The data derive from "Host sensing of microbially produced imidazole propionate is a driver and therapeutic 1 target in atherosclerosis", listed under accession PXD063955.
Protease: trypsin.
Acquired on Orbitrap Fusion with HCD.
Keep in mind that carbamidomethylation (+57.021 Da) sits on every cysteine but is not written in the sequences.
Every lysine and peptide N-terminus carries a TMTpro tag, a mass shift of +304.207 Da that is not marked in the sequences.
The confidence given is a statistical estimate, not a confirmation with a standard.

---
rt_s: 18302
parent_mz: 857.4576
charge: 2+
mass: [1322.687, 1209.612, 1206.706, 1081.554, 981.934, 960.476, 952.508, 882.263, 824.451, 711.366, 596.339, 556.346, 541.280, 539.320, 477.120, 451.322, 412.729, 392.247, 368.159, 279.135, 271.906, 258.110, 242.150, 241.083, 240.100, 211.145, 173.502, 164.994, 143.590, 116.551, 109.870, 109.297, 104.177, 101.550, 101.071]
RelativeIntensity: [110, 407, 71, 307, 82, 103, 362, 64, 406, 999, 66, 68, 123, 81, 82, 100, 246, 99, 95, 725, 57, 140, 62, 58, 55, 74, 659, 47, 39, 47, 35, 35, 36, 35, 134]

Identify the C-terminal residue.
Tyrosine, i.e. Y.

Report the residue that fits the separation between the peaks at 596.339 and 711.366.
The residue matching the gap of 115.027 is aspartate (D), residue mass 115.027.

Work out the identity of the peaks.
279.14 → y2 +PY
392.25 → b1 +S
539.32 → b2 +F
596.34 → b3 +G
711.37 → b4 +D
824.45 → b5 +L
952.51 → b6 +Q
1081.55 → b7 +E
1209.61 → b8 +Q
1322.69 → b9 +I
211.15 → int(LP)
240.10 → int(QE-H2O)
242.15 → int(LQ)
258.11 → int(QE)
101.07 → imm(Q)

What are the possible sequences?
* SFGDLQEQILPY (confident)

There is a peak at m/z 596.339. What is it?
m/z 596.339 is identified as b3, representing the first 3 residues (SFG), charge 1+.

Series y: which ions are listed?
y2.